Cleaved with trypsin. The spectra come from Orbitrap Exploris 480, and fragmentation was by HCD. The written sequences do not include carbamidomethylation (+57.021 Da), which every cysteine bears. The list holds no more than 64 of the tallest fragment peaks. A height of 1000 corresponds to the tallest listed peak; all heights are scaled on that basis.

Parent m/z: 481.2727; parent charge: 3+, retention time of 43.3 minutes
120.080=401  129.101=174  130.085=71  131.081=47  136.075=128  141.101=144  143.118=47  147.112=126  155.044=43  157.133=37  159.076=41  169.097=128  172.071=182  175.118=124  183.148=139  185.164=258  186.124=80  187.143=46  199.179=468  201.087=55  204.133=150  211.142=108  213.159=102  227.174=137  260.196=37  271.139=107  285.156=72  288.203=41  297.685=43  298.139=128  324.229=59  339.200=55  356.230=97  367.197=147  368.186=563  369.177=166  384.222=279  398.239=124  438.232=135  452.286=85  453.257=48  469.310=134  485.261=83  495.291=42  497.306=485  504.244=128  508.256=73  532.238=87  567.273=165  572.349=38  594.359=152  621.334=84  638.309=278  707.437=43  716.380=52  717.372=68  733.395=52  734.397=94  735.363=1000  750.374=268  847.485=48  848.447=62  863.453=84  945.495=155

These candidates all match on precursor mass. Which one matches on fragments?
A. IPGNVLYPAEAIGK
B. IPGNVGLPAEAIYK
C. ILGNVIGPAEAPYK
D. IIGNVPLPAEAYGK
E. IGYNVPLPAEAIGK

Choice D, IIGNVPLPAEAYGK. Matched b and y ions stand at 5 for A, 2 for B, 5 for C, 15 for D and 2 for E.

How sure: confident, 99%
Marked peaks:
y7: 735.363
y7^2: 368.186
b5: 497.306
a2: 199.179
int(IGNV): 384.222
y6: 638.309
int(GN): 172.071
y1-H2O: 129.101
int(PAEA): 369.177
y5: 567.273
y9: 945.495
b6: 594.359
y2: 204.133
y3: 367.197
int(PA-CO): 141.101
int(PL-CO): 183.148
b2: 227.174
y4: 438.232
a5: 469.310
int(PA): 169.097
int(PAE): 298.139
Y immonium: 136.075
y1: 147.112
b4: 398.239
int(PL): 211.142
int(GNV): 271.139
int(PAEAY): 532.238
y2-H2O: 186.124
int(IGN): 285.156
y1-NH3: 130.085
y8: 848.447
int(AE): 201.087
b7: 707.437